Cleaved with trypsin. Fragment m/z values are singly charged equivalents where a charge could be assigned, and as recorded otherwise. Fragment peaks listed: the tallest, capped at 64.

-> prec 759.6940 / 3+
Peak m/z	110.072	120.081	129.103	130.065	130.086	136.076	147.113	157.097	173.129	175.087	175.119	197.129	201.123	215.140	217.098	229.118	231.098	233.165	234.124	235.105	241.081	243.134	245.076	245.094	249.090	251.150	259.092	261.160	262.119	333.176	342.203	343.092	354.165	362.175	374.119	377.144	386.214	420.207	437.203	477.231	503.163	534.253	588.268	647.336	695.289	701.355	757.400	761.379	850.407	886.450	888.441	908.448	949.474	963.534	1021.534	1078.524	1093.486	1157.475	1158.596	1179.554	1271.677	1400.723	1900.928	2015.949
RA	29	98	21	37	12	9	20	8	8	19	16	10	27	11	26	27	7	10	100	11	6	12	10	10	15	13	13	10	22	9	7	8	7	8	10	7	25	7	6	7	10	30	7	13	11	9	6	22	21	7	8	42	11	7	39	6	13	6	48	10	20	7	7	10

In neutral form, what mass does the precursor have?
Take the m/z, subtract 1.00728, multiply what remains by 3, and you get 2276.060 Da.

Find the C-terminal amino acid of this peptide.
That is lysine (K).

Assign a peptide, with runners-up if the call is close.
NFDEEELELHLFNLGGSGEK (99%)

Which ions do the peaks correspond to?
110.072: Imm-H, 120.081: Imm-F, 129.103: y(1)-H2O, 130.086: y(1)-NH3, 147.113: y(1), 215.140: int. EL-CO, 231.098: int. EE-CO, 233.165: int. LF-CO, 234.124: a(2), 241.081: int. EE-H2O, 243.134: int. EL, 245.076: int. DE, 245.094: b(2)-NH3, 251.150: int. LH, 259.092: int. EE, 261.160: int. LF, 262.119: b(2), 333.176: y(3), 374.119: int. DEE, 377.144: b(3), 420.207: y(4), 477.231: y(5), 503.163: int. DEEE, 534.253: y(6), 647.336: y(7), 757.400: y(14)++, 761.379: y(8), 886.450: y(16)++, 908.448: y(9), 1021.534: y(10), 1158.596: y(11), 1271.677: y(12), 1400.723: y(13), 1900.928: y(17), 2015.949: y(18)

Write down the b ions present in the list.
b2 and b3.

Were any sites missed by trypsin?
None.